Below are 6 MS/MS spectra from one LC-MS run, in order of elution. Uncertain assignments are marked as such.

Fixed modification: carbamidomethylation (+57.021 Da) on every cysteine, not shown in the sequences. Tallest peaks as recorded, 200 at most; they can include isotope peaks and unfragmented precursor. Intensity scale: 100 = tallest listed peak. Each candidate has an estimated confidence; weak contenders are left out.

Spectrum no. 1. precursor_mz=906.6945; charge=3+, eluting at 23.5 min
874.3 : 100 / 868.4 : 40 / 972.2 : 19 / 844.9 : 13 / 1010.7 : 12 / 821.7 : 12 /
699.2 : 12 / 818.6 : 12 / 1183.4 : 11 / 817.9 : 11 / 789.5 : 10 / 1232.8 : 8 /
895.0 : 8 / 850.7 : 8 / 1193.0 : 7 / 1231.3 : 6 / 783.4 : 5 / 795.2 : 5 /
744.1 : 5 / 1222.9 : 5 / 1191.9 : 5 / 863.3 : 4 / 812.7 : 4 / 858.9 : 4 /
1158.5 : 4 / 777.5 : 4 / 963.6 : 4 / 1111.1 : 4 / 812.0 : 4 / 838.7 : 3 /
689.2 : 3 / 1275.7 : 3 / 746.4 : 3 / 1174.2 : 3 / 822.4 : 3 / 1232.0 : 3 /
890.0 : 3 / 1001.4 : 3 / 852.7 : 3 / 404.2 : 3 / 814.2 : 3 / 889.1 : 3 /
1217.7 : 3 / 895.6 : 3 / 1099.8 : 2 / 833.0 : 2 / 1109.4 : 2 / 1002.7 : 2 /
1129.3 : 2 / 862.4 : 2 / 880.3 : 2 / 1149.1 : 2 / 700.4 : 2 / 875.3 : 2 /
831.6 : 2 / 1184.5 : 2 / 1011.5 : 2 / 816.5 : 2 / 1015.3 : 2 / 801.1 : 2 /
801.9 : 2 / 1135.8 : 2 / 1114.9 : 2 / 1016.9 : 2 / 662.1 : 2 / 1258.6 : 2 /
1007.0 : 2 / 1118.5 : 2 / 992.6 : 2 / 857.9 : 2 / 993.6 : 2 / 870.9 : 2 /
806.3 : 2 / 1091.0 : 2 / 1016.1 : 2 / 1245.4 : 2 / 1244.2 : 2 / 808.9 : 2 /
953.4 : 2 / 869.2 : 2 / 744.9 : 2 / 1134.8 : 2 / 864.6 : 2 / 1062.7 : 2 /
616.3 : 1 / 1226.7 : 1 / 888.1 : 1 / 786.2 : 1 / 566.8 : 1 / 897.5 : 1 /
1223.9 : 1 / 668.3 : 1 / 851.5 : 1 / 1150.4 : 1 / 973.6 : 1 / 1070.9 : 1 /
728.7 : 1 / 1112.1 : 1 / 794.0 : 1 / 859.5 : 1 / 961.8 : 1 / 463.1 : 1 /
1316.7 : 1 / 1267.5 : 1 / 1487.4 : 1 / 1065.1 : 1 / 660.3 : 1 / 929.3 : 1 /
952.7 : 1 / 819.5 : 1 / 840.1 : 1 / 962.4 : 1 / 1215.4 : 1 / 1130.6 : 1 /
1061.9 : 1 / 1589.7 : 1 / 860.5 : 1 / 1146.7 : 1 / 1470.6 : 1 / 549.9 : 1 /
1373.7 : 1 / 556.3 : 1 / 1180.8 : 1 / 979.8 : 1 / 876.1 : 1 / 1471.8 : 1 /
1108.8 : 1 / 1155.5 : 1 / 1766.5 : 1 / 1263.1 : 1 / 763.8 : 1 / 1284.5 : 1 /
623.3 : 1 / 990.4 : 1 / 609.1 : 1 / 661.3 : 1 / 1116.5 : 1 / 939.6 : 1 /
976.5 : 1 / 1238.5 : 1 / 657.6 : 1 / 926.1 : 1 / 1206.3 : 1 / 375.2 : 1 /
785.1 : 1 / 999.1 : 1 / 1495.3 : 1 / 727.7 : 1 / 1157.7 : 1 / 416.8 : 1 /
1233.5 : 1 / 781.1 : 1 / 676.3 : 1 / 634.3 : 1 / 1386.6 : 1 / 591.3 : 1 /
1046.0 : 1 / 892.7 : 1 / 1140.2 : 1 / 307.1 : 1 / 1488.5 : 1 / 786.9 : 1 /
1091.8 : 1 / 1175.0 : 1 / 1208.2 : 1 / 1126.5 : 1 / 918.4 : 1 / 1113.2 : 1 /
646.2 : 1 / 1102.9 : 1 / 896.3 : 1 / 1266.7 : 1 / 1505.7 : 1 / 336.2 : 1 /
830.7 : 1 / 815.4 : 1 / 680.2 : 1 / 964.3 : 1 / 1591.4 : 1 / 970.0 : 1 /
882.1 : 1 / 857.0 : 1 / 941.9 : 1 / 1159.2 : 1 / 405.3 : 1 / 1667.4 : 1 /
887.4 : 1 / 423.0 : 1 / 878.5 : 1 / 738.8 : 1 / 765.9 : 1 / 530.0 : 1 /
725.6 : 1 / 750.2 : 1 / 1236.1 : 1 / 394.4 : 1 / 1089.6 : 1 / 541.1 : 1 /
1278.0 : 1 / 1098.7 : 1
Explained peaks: 404.2 y3, 405.3 y3 13C, 699.2 y6, 700.4 y6 13C, 746.4 b15-H3PO4^2+, 814.2 y7, 844.9 y23-H2O^3+, 868.4 y24-H2O^3+, 874.3 precursor-H3PO4^3+, 972.2 y17^2+, 1010.7 b19^2+, 1109.4 b22-H3PO4^2+, 1129.3 y10, 1149.1 b22-H2O^2+, 1183.4 y22-NH3^2+ or y22-H2O^2+, 1191.9 y22^2+, 1231.3 b12, 1275.7 y23^2+
Likeliest peptide: PAS[Phospho]PGAQSPKDDNEDNSNDGTHPCK (confidence 0.85); else PASPGAQS[Phospho]PKDDNEDNSNDGTHPCK (confidence 0.15)
PTMs: phosphorylation on S3; Bonds covered: 8 of 24; Protein: PHD finger protein 10 (Phf10, Q9D8M7); Precursor neutral mass: 2717.062 Da; Specificity: one end was not made by the enzyme

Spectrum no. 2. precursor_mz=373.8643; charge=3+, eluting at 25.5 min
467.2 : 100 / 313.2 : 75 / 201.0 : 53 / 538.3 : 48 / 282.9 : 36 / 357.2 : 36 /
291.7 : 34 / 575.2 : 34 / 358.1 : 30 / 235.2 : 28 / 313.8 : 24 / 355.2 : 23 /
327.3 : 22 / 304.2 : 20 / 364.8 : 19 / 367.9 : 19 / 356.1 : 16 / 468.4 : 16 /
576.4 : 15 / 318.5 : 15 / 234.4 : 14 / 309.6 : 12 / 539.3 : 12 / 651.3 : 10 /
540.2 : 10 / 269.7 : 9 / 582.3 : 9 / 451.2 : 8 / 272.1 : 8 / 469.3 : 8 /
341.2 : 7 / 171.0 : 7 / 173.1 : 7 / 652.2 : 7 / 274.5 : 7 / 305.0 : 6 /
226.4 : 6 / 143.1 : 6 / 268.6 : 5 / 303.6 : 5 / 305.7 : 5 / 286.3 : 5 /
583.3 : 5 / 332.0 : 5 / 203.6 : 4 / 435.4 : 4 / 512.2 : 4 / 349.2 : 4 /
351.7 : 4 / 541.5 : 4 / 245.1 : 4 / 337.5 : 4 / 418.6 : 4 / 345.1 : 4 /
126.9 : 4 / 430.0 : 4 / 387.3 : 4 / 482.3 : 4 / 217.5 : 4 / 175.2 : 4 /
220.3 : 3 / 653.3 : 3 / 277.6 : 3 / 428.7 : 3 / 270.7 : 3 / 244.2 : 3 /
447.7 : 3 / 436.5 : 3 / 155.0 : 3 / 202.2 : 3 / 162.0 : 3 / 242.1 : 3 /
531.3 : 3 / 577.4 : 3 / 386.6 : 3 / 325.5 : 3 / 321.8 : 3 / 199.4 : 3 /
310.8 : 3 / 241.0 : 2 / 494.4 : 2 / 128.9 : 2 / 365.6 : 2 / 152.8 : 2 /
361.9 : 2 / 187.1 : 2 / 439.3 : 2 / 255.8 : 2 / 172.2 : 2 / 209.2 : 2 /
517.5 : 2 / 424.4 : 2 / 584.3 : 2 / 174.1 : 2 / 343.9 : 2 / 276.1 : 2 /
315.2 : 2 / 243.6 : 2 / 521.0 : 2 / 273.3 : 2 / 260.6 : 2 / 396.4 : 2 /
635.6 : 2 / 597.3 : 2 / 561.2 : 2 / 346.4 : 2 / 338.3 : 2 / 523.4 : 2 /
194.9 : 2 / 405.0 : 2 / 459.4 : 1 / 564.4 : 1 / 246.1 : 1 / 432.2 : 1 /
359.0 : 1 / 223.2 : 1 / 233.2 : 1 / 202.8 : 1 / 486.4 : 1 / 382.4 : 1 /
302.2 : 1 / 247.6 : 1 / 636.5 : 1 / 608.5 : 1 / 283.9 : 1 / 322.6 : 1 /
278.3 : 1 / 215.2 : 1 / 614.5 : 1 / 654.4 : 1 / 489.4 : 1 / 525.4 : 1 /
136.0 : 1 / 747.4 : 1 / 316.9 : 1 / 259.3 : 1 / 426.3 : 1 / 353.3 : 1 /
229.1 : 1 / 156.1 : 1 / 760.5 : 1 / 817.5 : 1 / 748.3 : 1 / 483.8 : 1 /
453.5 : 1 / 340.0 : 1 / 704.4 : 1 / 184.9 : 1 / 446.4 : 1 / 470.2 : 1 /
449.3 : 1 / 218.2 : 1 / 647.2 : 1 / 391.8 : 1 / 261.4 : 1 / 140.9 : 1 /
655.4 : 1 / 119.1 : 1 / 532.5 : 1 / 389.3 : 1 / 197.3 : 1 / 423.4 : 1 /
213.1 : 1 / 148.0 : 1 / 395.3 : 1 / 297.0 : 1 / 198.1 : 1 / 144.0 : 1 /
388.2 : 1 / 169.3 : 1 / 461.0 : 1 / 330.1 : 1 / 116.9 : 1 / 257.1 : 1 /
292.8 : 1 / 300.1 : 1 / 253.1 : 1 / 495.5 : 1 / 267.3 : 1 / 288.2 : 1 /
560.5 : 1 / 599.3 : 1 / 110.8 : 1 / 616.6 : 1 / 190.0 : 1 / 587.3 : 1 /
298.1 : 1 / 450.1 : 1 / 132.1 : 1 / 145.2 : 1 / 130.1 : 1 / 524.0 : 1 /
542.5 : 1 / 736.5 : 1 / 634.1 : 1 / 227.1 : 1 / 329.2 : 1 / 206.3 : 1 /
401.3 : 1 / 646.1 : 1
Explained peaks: 175.2 y1, 234.4 y3^2+, 235.2 b4^2+, 269.7 y4^2+, 282.9 b5-H2O^2+, 291.7 b5^2+, 304.2 y2, 318.5 b6-H2O^2+, 327.3 b6^2+, 367.9 precursor-H2O^3+, 451.2 b4-H2O, 467.2 y3, 468.4 y3 13C, 538.3 y4, 539.3 y4 13C, 582.3 b5, 651.3 y5
Likeliest peptide: PKQDLAYER (confidence 0.99)
PTMs: none; Bonds covered: 5 of 8; Protein: Eukaryotic translation initiation factor 3 subunit L (Eif3l, Q8QZY1); Precursor neutral mass: 1118.571 Da; Specificity: one end was not made by the enzyme

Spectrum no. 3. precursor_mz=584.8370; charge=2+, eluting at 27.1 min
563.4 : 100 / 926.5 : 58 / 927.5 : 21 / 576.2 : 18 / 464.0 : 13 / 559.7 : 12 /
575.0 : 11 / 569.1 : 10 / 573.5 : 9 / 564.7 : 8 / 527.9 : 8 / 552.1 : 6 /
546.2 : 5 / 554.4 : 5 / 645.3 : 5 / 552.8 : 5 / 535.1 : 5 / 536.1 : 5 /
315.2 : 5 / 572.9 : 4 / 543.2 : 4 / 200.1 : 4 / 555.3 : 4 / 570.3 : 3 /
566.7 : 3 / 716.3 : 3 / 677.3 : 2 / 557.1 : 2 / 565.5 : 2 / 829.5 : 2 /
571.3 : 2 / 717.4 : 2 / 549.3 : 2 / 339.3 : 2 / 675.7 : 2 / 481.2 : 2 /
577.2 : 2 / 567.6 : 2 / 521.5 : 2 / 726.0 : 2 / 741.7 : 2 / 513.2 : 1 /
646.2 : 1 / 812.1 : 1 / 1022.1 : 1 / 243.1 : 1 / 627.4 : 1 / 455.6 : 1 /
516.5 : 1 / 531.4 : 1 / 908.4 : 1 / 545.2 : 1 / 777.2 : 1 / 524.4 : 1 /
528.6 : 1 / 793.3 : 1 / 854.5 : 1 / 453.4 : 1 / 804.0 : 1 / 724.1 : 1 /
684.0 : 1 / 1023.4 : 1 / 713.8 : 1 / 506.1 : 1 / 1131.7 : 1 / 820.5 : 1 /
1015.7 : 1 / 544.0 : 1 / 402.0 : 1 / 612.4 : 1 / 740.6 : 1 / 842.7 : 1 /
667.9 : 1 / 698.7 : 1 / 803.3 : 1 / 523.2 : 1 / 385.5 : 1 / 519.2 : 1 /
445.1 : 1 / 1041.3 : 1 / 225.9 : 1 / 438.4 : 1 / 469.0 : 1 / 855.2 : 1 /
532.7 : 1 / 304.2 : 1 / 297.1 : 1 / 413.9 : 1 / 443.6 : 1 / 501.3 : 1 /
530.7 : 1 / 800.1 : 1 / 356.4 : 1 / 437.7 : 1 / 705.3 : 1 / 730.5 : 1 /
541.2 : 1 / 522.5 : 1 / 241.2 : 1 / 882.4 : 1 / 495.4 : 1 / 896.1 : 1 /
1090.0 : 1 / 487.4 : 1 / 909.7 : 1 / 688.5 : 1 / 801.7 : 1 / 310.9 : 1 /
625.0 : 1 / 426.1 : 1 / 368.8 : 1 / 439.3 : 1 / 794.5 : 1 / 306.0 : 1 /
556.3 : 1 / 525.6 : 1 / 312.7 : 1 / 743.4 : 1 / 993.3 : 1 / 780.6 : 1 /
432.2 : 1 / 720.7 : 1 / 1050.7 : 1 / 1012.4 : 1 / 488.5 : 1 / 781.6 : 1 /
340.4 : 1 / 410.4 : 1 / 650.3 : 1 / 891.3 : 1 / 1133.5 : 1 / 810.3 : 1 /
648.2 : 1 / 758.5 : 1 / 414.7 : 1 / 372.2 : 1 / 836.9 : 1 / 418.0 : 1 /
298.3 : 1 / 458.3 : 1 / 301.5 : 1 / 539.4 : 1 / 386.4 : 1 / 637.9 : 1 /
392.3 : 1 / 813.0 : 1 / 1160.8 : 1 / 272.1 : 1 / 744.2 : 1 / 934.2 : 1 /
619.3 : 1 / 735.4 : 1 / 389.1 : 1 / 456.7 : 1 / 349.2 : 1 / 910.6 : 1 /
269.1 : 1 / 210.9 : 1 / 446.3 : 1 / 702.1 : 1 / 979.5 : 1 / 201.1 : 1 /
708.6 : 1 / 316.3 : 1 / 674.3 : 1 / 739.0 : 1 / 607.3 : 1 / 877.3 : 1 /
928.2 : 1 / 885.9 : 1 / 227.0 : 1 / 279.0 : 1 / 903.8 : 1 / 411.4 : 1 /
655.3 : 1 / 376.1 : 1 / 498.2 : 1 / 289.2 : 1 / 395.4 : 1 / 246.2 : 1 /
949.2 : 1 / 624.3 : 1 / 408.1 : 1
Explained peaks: 200.1 y2-H2O, 315.2 y3, 464.0 y9^2+, 527.9 y10^2+, 645.3 y6, 646.2 y6 13C, 716.3 y7, 829.5 y8, 926.5 y9, 927.5 y9 13C
Likeliest peptide: [Carbamyl]-AKPLATTQPAK (confidence 0.85); else none of these (confidence 0.15)
PTMs: carbamylation on the N-terminus; Bonds covered: 6 of 10; Protein: Microtubule-associated protein 4 (Map4, P27546); Precursor neutral mass: 1167.659 Da

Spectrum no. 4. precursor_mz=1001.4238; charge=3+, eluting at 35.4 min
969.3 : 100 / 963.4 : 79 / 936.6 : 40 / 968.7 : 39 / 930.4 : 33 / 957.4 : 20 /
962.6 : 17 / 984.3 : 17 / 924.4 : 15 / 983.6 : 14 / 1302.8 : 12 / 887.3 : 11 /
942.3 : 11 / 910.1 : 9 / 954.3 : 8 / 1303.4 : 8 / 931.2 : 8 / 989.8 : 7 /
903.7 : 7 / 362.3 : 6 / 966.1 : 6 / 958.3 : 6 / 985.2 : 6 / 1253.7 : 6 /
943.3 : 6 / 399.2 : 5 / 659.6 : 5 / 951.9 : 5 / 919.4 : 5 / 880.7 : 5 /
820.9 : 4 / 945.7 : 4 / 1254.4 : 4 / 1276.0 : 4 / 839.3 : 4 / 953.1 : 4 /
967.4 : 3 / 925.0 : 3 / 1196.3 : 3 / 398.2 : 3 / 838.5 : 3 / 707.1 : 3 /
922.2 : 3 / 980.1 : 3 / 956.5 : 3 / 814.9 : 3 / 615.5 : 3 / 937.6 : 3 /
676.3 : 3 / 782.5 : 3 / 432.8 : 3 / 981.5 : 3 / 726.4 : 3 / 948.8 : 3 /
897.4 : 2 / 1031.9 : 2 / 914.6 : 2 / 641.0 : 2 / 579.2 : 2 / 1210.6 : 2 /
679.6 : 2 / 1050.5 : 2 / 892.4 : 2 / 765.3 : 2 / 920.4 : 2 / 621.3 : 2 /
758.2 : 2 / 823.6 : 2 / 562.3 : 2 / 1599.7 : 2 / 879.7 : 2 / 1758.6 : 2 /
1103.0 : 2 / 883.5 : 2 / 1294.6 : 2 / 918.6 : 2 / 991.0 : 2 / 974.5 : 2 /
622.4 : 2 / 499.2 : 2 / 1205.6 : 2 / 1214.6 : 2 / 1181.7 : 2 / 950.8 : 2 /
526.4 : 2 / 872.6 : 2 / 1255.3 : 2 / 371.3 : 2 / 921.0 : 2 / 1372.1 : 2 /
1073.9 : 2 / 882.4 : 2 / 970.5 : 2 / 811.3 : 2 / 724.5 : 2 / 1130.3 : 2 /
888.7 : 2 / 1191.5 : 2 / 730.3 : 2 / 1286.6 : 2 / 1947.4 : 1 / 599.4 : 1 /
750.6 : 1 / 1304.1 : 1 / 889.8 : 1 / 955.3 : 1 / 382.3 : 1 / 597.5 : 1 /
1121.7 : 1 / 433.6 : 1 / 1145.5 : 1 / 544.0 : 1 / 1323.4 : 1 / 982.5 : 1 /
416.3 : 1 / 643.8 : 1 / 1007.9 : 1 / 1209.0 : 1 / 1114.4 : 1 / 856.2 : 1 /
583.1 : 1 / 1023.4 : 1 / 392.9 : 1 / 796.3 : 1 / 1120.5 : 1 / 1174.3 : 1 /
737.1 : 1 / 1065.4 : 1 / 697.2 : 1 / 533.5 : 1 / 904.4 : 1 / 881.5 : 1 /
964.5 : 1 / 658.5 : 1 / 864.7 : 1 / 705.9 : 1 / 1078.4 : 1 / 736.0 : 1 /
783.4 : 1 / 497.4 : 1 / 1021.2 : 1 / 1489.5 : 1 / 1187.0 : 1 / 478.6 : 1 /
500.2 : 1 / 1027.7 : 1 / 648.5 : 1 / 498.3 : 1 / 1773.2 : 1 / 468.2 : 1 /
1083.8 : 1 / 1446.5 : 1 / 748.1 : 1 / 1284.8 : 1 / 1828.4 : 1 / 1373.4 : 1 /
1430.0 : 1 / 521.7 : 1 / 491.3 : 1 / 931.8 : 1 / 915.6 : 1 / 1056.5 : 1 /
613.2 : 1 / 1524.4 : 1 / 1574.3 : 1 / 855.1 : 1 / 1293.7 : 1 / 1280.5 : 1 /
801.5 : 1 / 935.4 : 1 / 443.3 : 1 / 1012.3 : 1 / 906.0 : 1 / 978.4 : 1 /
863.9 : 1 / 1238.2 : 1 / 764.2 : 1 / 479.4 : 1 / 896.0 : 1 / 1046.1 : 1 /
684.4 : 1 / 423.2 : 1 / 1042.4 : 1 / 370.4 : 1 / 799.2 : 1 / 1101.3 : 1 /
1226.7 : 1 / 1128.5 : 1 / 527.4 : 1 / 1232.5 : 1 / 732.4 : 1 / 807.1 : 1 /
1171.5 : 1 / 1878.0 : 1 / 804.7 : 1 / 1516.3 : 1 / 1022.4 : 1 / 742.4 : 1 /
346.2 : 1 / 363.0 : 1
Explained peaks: 398.2 y4, 399.2 b3, 615.5 y12^2+, 679.6 y14^2+, 726.4 y7, 838.5 b15-H3PO4^2+, 887.3 b15^2+, 919.4 y18-H3PO4^2+, 957.4 y26-H2O^3+, 1031.9 b18^2+, 1050.5 b9-NH3, 1196.3 b10, 1210.6 y22^2+, 1253.7 y24-H3PO4^2+, 1302.8 y24^2+ or b24-H3PO4^2+, 1303.4 b23^2+
Likeliest peptide: NQRPSS[Phospho]MVSET[Phospho]S[Phospho]TAGTTSTLEAKPGPK (confidence 0.15); else NQRPSS[Phospho]MVS[Phospho]ETS[Phospho]TAGTTSTLEAKPGPK (confidence 0.15); else NQRPSS[Phospho]MVSETS[Phospho]T[Phospho]AGTTSTLEAKPGPK (confidence 0.10); else NQRPSS[Phospho]MVS[Phospho]ET[Phospho]STAGTTSTLEAKPGPK (confidence 0.10); else none of these (confidence 0.50)
Precursor neutral mass: 3001.250 Da

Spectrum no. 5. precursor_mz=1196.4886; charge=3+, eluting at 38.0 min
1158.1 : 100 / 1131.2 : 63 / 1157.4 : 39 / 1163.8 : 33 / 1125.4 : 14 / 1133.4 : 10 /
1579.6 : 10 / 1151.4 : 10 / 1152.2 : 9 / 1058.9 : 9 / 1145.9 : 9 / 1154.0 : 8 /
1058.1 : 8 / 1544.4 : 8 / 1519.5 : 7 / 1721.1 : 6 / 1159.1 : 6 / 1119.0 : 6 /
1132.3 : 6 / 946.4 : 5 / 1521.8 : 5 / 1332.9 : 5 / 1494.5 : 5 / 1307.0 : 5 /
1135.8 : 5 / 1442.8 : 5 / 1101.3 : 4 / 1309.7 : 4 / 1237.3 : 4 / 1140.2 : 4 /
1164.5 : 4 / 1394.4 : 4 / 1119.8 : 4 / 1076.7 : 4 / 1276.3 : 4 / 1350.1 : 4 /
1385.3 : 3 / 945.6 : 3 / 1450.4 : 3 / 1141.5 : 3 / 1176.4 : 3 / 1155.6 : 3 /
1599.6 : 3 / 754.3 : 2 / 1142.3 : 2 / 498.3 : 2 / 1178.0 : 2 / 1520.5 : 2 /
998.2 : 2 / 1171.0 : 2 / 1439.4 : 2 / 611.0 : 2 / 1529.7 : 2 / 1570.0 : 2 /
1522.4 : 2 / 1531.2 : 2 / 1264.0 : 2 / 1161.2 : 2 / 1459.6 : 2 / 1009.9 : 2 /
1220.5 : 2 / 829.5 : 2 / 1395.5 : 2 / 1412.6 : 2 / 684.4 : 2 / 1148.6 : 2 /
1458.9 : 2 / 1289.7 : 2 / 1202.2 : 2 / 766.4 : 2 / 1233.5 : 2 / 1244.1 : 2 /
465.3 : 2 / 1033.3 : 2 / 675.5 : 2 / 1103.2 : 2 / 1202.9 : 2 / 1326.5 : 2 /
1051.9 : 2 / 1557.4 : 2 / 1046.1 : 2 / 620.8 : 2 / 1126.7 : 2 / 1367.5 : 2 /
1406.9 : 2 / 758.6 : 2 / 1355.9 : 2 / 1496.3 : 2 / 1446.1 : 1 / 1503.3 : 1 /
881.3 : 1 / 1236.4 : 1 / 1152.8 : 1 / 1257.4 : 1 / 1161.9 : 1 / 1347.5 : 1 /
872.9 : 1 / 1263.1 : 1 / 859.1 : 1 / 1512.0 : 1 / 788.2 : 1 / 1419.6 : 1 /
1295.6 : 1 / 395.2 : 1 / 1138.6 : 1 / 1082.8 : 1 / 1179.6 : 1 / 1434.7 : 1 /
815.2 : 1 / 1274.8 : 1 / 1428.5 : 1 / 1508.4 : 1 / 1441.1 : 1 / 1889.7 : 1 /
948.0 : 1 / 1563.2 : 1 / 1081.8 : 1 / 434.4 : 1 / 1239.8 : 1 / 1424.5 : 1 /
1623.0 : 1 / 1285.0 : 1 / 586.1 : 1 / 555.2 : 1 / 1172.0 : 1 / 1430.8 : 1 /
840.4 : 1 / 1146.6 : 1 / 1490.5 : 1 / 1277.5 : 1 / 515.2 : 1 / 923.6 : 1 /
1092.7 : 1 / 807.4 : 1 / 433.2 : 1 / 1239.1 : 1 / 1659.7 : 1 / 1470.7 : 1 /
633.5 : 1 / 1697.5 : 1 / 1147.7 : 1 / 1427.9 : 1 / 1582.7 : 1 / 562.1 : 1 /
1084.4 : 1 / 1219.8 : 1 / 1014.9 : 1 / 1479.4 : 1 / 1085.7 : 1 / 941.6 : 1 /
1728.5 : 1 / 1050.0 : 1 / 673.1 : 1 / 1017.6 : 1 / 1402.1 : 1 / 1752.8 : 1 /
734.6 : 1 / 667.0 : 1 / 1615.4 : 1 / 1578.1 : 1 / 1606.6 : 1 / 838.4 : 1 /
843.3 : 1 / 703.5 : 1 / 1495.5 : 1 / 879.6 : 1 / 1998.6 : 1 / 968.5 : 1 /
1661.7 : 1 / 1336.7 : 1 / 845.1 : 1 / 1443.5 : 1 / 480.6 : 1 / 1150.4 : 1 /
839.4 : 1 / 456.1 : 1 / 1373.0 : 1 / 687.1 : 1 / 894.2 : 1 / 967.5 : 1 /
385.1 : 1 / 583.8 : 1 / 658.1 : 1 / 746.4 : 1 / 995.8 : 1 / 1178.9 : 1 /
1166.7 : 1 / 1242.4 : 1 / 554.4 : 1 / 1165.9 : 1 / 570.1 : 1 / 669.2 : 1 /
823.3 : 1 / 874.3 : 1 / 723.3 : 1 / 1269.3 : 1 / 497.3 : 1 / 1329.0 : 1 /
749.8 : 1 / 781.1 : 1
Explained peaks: 945.6 y15^2+, 946.4 b11-H2O, 1058.1 y17^2+, 1133.4 y30-H2O^3+ or y18-NH3^2+, 1141.5 y18^2+, 1163.8 precursor-H3PO4^3+, 1350.1 y23-H3PO4^2+, 1439.4 b26^2+, 1442.8 y24^2+, 1494.5 y26-H3PO4^2+, 1579.6 y27^2+, 1599.6 b17-H3PO4
Likeliest peptide: AVSTAAAMSSSSS[Phospho]SS[Phospho]PKEETYEEDREFESQAK isolated at M+1 (confidence 0.20); else AVSTAAAMSSSS[Phospho]SSS[Phospho]PKEETYEEDREFESQAK isolated at M+1 (confidence 0.20); else AVSTAAAMSSSSSS[Phospho]S[Phospho]PKEETYEEDREFESQAK isolated at M+1 (confidence 0.10); else AVSTAAAMSSSSS[Phospho]S[Phospho]SPKEETYEEDREFESQAK isolated at M+1 (confidence 0.05); else none of these (confidence 0.45)
Precursor neutral mass: 3586.444 Da (M+1 peak)

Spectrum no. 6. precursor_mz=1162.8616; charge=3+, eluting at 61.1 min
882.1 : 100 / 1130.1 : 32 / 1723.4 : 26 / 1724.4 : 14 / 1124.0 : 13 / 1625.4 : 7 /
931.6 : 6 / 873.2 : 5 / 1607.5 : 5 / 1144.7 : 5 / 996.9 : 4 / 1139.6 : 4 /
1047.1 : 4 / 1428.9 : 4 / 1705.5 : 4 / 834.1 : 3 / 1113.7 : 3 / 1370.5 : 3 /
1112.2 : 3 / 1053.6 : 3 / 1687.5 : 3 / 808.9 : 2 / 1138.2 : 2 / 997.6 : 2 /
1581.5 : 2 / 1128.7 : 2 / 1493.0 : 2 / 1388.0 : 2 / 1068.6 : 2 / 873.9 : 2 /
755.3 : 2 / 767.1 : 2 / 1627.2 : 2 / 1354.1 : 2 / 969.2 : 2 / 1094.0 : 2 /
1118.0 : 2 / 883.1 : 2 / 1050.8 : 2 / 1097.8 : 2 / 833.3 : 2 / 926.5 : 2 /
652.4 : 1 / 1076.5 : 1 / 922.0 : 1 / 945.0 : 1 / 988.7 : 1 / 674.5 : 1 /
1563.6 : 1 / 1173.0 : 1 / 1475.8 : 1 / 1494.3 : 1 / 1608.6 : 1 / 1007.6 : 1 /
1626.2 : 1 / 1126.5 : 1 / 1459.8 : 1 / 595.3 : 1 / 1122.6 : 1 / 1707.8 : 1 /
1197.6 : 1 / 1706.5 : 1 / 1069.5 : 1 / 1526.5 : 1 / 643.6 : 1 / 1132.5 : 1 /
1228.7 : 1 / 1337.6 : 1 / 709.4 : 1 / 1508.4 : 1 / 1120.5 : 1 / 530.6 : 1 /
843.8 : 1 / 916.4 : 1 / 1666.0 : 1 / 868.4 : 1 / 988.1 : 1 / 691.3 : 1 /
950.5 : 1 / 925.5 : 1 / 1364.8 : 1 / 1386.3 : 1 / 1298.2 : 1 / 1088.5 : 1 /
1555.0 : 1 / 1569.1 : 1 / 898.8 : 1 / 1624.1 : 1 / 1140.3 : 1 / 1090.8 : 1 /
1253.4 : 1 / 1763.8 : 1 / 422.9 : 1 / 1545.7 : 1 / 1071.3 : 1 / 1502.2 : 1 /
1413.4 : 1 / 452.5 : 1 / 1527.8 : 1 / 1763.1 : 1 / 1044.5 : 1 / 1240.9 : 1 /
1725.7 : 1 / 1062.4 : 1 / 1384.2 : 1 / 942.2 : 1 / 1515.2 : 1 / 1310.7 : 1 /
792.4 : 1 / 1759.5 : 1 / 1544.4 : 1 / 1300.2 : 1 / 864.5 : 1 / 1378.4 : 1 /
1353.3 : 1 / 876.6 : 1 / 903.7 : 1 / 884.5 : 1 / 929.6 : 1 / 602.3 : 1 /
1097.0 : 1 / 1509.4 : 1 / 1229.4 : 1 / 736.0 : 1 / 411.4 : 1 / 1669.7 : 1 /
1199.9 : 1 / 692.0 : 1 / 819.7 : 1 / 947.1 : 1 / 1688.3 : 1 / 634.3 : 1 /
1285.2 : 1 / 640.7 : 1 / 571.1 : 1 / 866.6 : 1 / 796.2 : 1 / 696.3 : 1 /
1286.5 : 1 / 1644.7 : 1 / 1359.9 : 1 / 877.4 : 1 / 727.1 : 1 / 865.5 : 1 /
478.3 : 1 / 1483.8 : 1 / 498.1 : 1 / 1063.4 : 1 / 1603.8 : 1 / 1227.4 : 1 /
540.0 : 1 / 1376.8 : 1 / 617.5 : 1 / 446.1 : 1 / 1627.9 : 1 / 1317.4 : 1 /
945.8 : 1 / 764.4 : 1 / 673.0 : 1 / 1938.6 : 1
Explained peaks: 882.1 y16^2+, 931.6 y17^2+, 1124.0 b21-H2O^2+
Likeliest peptide: TETAPETHASDLQN[Deamidated]QVPVM[Oxidation]QADSQGAQQMLDK isolated at M+1 (confidence 0.20); else TETAPETHASDLQNQ[Deamidated]VPVM[Oxidation]QADSQGAQQMLDK isolated at M+1 (confidence 0.05); else TETAPETHASDLQ[Deamidated]NQVPVM[Oxidation]QADSQGAQQMLDK isolated at M+1 (confidence 0.05); else TETAPETHASDLQNQVPVM[Oxidation]QADSQGAQQMLDK isolated at M+2 (confidence 0.05); else none of these (confidence 0.65)
Precursor neutral mass: 3485.563 Da (M+1 peak)

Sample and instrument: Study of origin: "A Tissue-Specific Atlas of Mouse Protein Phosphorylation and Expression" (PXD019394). The sample was sourced from Mus musculus. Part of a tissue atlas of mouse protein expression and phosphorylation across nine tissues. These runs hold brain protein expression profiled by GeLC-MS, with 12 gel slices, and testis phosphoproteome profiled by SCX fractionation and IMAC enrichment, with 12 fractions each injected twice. Recorded for this sample: run type: fraction series; material: testis; extract: phosphopeptides, SCX-IMAC enrichment; fraction: 7. Digested with trypsin. Fragment spectra were generated by CID and measured on LTQ Orbitrap. Fragment m/z values are accurate only to about 0.5.